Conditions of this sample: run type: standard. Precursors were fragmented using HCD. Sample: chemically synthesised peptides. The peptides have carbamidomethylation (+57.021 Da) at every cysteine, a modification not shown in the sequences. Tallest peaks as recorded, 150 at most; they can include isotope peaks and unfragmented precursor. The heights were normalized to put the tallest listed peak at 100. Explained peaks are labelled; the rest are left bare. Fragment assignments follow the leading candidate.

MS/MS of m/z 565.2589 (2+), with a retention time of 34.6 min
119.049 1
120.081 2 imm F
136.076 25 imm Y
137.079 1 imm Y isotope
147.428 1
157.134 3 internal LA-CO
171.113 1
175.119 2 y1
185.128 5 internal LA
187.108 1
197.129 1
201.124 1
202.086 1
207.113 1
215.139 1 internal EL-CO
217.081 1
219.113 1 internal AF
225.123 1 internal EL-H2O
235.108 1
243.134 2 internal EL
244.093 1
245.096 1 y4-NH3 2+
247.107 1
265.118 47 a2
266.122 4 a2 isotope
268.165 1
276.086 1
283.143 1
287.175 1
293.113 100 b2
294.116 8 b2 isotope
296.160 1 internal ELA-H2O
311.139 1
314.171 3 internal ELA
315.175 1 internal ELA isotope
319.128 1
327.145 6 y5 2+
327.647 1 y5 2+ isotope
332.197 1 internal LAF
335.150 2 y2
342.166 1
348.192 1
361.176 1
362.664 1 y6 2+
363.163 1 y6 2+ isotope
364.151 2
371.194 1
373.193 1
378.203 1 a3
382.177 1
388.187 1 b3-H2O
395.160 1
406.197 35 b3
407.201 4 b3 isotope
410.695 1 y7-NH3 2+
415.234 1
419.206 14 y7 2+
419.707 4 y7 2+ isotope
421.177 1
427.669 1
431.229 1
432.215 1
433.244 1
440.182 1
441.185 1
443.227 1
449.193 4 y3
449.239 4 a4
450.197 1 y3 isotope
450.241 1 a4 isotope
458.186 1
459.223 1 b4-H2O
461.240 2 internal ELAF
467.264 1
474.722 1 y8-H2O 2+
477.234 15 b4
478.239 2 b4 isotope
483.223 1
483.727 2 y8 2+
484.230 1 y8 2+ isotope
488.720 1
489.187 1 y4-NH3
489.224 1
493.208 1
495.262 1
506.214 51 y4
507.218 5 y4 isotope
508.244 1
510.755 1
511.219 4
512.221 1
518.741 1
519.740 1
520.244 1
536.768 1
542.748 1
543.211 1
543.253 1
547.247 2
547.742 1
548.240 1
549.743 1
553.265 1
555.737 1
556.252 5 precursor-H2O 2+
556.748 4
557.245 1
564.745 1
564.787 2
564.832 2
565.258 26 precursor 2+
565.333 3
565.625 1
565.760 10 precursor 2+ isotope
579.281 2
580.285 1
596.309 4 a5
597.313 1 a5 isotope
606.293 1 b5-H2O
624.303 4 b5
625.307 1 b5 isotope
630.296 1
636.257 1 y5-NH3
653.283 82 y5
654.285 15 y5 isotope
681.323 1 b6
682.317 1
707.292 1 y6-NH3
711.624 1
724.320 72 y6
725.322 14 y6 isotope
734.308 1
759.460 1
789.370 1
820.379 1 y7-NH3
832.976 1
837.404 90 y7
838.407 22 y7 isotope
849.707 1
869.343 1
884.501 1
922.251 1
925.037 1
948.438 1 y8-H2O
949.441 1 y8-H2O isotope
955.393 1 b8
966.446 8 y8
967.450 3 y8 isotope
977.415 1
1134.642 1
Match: YELAFGNCR
Est. probability: 99%
Molecular formula: C49H72N14O15S; Intensity explained: 93%; Cleavages seen: 8 of 8; Residues whose order the peaks leave open: none